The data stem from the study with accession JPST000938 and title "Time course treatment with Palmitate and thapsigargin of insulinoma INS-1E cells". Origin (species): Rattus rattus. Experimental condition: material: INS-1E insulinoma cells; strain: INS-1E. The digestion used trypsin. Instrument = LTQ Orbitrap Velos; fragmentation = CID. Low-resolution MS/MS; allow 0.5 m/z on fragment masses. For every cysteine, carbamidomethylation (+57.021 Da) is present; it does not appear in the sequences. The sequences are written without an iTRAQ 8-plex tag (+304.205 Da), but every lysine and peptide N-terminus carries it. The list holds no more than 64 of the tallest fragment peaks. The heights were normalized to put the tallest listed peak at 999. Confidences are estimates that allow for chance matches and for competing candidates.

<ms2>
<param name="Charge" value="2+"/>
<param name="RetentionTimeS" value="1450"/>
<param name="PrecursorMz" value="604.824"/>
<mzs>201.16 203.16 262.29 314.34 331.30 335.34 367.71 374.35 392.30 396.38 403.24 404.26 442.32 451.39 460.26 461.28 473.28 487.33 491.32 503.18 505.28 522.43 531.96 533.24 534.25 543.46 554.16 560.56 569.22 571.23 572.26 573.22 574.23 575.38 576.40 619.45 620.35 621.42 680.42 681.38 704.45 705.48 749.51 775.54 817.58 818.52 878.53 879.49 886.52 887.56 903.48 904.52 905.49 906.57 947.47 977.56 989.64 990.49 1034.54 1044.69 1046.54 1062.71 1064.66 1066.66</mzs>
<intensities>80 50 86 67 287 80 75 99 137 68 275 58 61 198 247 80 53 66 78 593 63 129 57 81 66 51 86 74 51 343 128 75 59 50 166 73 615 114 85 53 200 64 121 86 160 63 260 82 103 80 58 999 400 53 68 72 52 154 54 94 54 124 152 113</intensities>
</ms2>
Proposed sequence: SLDEEVGR [very high, 99%]
Modified residues: only the fixed ones
Elemental formula: C43[13C]7H85N14[15N]O19
Intensity explained: 32%
Bond coverage: 7 of 7
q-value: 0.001
Protein match: Envoplakin (Evpl, A6HKV2)
Neutral mass: 1207.633 Da
Residues the ladder does not order: none
Ions assigned: 620.35 (b3), 331.30 (y3), 878.53 (b5), 460.26 (y4), 704.45 (y6), 817.58 (y7), 392.30 (b1), 749.51 (b4), 621.42 (b3 isotope), 879.49 (b5 isotope), 461.28 (y4 isotope), 977.56 (b6), 314.34 (y3-NH3), 487.33 (b2-H2O), 705.48 (y6 isotope), 818.52 (y7 isotope), 505.28 (b2), 442.32 (y4-H2O), 1034.54 (b7)